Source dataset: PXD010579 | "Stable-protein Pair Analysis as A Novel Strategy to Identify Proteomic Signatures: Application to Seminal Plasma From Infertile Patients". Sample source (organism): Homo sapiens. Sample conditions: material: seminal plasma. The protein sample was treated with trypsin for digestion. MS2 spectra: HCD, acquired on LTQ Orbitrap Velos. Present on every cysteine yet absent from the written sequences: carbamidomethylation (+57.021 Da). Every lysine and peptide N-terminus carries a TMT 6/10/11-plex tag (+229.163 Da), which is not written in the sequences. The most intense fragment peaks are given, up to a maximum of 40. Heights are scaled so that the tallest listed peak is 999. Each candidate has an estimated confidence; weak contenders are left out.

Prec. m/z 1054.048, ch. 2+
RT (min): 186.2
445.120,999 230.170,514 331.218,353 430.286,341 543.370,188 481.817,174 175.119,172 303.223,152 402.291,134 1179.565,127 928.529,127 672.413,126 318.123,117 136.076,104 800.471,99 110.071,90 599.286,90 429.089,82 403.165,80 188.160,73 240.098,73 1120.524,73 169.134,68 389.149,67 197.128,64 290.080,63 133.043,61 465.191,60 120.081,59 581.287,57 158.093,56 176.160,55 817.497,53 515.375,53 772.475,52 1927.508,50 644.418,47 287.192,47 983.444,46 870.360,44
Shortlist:
#1 TVIEQQPVLCEVFCR (99%)
PTMs: only the fixed ones | Formula: C89[13C]4H152N23[15N]O27S2 | Calculated mass: 2106.0805 Da | Share of listed intensity explained: 65% | Bonds covered: 10 of 14 | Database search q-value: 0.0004 | Stretches of unproven order: P7-V8, C10-E11, V12-C14
Fragment matches: 120.081: F immonium | 133.043: C(cam) immonium | 158.093: y1-NH3 | 169.134: internal-PV-CO | 175.119: y1 | 197.128: internal-PV | 230.170: tag ion | 290.080: internal-CE | 303.223: a1 | 318.123: y2-NH3 | 331.218: b1 | 389.149: internal-CEV | 402.291: a2 | 403.165: internal-LCE | 430.286: b2 | 465.191: y3-NH3 | 515.375: a3 | 543.370: b3 | 581.287: y4 | 599.286: internal-PVLCE | 644.418: a4 | 672.413: b4 | 772.475: a5 | 800.471: b5 | 870.360: y6 | 928.529: b6 | 983.444: y7 | 1179.565: y9